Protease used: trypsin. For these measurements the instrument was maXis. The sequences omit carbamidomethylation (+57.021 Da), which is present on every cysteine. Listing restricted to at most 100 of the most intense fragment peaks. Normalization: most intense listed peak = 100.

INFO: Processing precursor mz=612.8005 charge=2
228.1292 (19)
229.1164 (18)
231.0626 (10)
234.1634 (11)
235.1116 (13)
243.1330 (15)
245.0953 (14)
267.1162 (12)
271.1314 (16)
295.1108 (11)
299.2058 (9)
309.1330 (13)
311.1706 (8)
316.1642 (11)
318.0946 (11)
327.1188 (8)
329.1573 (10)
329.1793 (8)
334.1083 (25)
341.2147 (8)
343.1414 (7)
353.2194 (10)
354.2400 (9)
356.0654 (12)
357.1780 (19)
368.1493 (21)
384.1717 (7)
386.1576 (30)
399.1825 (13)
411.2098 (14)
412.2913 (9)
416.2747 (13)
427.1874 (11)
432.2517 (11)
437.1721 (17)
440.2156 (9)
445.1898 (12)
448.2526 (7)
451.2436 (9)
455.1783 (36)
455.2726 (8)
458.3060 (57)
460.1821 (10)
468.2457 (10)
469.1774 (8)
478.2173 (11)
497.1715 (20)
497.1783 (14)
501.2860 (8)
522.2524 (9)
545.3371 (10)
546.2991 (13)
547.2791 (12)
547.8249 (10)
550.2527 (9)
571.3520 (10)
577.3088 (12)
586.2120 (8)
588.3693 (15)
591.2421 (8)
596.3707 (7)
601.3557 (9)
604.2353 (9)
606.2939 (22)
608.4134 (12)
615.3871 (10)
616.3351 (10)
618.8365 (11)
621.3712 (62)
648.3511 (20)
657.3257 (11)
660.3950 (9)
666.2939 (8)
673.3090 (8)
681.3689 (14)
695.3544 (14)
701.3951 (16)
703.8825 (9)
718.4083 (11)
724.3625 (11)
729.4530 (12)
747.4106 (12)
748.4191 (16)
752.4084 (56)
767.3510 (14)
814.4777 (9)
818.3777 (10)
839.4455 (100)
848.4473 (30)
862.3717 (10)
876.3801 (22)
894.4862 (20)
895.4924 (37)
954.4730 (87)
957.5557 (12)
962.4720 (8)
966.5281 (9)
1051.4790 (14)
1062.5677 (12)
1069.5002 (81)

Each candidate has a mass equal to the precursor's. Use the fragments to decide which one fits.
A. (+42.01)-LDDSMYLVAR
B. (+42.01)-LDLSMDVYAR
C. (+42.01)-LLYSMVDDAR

A fits best.

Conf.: high, 85%
Explained peaks: y4 458.31, y5 621.37, y6 752.41, y7 839.45, y8 954.47, y9 1069.50, b2 271.13, b3 386.16, b5 604.24, y9-H2O 1051.48, b3-H2O 368.15, b4-H2O 455.18, b5-H2O 586.21, b7-H2O 862.37, a2 243.13, internal DDS 318.09, internal DSM 334.11, internal DSMY 497.17